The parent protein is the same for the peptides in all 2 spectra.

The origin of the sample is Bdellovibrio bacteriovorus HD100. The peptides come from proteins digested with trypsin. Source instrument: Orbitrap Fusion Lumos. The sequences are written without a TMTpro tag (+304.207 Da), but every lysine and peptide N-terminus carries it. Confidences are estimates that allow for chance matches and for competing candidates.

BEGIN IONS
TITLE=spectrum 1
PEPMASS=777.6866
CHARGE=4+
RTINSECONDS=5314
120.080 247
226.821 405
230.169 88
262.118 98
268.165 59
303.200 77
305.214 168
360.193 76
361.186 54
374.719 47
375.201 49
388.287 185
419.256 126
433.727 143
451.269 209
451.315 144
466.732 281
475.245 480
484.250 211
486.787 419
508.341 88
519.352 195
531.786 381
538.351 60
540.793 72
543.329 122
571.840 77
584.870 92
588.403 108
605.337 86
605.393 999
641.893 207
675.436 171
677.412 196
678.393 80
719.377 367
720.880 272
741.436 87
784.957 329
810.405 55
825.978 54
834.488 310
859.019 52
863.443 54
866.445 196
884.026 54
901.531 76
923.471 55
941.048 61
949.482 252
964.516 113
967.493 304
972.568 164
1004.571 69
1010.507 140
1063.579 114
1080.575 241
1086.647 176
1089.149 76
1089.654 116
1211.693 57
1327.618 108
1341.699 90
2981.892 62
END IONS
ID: NWNFTLFNVVSQANMKPGK 99%
Peak assignments: 120.08 -> immonium F | 262.12 -> int(NF) | 303.20 -> y3(2+) | 305.21 -> intact tag | 361.19 -> int(FNV) | 375.20 -> int(LFN) | 419.26 -> b1 | 451.32 -> y1 | 508.34 -> y2 | 519.35 -> y4(2+) | 584.87 -> y5(2+) | 605.34 -> b2 | 605.39 -> y3 | 641.89 -> y6(2+) | 677.41 -> y7(2+) | 678.39 -> int(NMK) | 719.38 -> b3 | 741.44 -> y8(2+) | 784.96 -> y9(2+) | 825.98 -> y10-NH3(2+) | 834.49 -> y10(2+) | 866.45 -> b4 | 884.03 -> y11(2+) | 941.05 -> y12(2+) | 949.48 -> b5-H2O | 967.49 -> b5 | 1080.58 -> b6 | 1341.70 -> b8

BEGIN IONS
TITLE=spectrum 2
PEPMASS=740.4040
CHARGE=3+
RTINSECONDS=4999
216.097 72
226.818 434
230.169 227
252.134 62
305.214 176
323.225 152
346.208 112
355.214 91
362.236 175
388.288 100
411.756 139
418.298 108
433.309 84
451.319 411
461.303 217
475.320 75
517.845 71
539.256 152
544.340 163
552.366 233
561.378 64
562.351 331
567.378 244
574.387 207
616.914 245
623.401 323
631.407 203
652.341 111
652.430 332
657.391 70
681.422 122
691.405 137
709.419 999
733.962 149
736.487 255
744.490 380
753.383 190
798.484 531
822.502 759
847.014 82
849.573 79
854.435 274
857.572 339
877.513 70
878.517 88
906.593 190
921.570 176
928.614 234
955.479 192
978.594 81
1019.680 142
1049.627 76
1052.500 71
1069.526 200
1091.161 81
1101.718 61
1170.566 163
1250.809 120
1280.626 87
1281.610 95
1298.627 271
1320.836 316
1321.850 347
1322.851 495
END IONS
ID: GISFLVGATNTTTLNSYR 99%
Peak assignments: 305.21 -> intact tag | 362.24 -> b1 | 475.32 -> b2 | 539.26 -> y4 | 544.34 -> b3-H2O | 562.35 -> b3 | 652.34 -> y5 | 681.42 -> a4 | 691.41 -> b4-H2O | 709.42 -> b4 | 753.38 -> y6 | 822.50 -> b5 | 854.44 -> y7 | 921.57 -> b6 | 955.48 -> y8 | 978.59 -> b7 | 1049.63 -> b8 | 1052.50 -> y9-NH3 | 1069.53 -> y9 | 1170.57 -> y10 | 1280.63 -> y12-H2O | 1281.61 -> y12-NH3 | 1298.63 -> y12
Probably mixed in: GVLGLIATK, 2+, precursor 740.49. Ions: 451.32 -> y1 | 461.30 -> b2 | 552.37 -> y2 | 574.39 -> b3 | 623.40 -> y3 | 631.41 -> b4 | 736.49 -> y4 | 744.49 -> b5 | 849.57 -> y5 | 857.57 -> b6 | 906.59 -> y6 | 928.61 -> b7 | 1019.68 -> y7

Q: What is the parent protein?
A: Uncharacterized protein (Bd2359, Q6MKM9).

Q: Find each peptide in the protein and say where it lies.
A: NWNFTLFNVVSQANMKPGK (39-57), GISFLVGATNTTTLNSYR (266-283).

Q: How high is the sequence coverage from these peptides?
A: They account for 37 of the protein's 306 residues (12%).